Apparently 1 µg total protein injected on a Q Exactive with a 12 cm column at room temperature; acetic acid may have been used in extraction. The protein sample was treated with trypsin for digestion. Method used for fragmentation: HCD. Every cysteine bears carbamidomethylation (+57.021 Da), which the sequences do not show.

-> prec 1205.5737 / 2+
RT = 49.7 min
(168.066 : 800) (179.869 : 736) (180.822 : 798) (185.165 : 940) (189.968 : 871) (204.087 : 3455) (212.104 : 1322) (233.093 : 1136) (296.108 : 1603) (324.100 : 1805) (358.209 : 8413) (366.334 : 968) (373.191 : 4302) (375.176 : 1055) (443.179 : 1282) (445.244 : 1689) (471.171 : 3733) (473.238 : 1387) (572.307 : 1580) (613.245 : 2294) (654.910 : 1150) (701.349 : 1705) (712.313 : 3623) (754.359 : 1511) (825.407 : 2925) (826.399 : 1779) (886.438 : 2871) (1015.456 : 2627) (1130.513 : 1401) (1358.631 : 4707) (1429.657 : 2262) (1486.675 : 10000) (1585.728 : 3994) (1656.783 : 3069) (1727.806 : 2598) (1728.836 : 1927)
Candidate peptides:
  VICYFAAVGASQQEGGAEVDPNK: 0.99
Modifications: only the fixed ones; Calculated mass: 2409.1271 Da; Error: +2.4 ppm; Explained intensity: 72%; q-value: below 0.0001; Neutral mass: 2409.133 Da
Ion assignments: 358.209 is y(3) +PNK | 473.238 is y(4) +D | 572.307 is y(5) +V | 701.349 is y(6) +E | 886.438 is y(9) +GGA | 1015.456 is y(10) +E | 1358.631 is y(13) +SQQ | 1429.657 is y(14) +A | 1486.675 is y(15) +G | 1585.728 is y(16) +V | 1656.783 is y(17) +A | 1727.806 is y(18) +A | 373.191 is b(3) +VIC | 754.359 is b(6) +YFA | 825.407 is b(7) +A | 185.165 is a(2) | 212.104 is internal-PN | 296.108 is internal-CY-CO | 324.100 is internal-CY | 471.171 is internal-CYF